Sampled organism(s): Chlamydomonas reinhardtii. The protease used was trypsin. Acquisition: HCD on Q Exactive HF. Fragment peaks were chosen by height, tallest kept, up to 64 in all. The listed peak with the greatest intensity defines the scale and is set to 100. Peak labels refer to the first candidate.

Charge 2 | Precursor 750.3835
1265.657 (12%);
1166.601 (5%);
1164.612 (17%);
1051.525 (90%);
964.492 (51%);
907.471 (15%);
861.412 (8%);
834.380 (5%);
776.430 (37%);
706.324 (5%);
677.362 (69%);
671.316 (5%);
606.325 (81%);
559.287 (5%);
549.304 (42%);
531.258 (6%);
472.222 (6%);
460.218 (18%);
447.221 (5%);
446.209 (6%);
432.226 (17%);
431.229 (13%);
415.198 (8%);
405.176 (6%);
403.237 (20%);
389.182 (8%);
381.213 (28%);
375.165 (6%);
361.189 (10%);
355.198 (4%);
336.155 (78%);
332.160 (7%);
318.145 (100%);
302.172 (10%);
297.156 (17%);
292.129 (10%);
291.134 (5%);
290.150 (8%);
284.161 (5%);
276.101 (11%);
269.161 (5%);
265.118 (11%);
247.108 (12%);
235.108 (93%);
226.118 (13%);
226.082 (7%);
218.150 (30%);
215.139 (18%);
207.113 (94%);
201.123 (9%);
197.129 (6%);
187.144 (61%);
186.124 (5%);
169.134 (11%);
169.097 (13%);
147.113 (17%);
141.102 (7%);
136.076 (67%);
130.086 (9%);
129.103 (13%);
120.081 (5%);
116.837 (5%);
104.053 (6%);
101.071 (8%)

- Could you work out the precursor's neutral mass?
  Result 1498.752 Da; calc: (m/z − 1.00728) × 2.

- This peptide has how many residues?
  It has 15 residues.

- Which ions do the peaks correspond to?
  104.053 imm. M; 129.103 y1-H2O+; 130.086 y1-NH3+; 136.076 imm. Y; 141.102 internal PA-CO; 147.113 y1+; 169.097 internal PA; 187.144 internal TI-CO; 197.129 internal TI-H2O; 201.123 y2-NH3+; 207.113 a2+; 215.139 internal TI; 218.150 y2+; 226.118 internal AGP; 235.108 b2+; 247.108 internal YT-H2O; 265.118 internal YT; 276.101 internal SGM; 284.161 internal TIS-H2O; 297.156 internal AGPA; 302.172 internal TIS; 318.145 b3-H2O+; 332.160 internal PAY; 336.155 b3+; 381.213 y3+; 389.182 internal ISGM; 431.229 b4-H2O+; 549.304 y5+; 606.325 y6+; 677.362 y7+; 706.324 b7-H2O+; 776.430 y8+; 907.471 y9+; 964.492 y10+; 1051.525 y11+; 1164.612 y12+; 1265.657 y13+

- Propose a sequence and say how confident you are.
  AYTISGMVAGPAYAK
Estimated confidence: 99%

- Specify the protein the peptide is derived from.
  Mastigoneme-like protein (Q8LRM7), residues 1523 to 1537; it is shared, with other genes numbering 1.

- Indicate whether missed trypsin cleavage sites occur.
  No site was missed.